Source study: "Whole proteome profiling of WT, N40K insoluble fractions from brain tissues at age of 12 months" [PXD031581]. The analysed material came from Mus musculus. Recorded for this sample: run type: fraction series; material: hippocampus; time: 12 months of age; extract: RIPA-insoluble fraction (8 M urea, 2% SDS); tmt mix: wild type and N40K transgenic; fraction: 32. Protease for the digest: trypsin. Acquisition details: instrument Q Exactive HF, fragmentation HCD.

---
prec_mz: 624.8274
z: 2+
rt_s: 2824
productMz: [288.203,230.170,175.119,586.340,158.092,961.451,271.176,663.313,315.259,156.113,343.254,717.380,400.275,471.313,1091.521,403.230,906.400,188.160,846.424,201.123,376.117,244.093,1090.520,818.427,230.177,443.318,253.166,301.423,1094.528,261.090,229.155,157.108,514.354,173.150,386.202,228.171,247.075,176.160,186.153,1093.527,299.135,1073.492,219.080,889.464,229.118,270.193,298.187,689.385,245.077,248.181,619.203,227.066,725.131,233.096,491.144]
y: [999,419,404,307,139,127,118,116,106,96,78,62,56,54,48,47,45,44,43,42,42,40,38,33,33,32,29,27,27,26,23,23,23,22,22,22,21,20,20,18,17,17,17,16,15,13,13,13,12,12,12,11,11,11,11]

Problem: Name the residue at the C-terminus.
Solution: Arginine, symbol R.

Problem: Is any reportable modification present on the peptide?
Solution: Yes (a TMT 6/10/11-plex tag on the N-terminus).

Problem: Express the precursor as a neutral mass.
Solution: The calculation (m/z − 1.00728) × 2 returns 1247.640 Da.

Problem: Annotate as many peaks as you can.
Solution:
- 157.108: y1-H2O
- 158.092: y1-NH3
- 175.119: y1
- 201.123: internal DL-CO
- 219.080: internal DM-CO
- 227.066: internal ED-H2O
- 229.118: internal DL
- 230.170: intact tag
- 233.096: internal ME-CO
- 244.093: internal GAD
- 245.077: internal ED
- 247.075: internal DM
- 261.090: internal ME
- 270.193: y2-H2O
- 271.176: y2-NH3
- 288.203: y2
- 315.259: a1
- 343.254: b1
- 376.117: internal DME
- 386.202: y3-NH3
- 400.275: b2
- 403.230: y3
- 443.318: a3
- 471.313: b3
- 491.144: internal DMED
- 586.340: b4
- 663.313: y5
- 689.385: a5
- 717.380: b5
- 818.427: a6
- 846.424: b6
- 906.400: y8
- 961.451: b7

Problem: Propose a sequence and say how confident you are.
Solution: [+229.1629]-LGADMEDLR
Confidence in the match: 99%

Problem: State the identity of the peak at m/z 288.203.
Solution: The peak at m/z 288.203 comes from y2, that is, the last 2 residues (LR), charge 1+.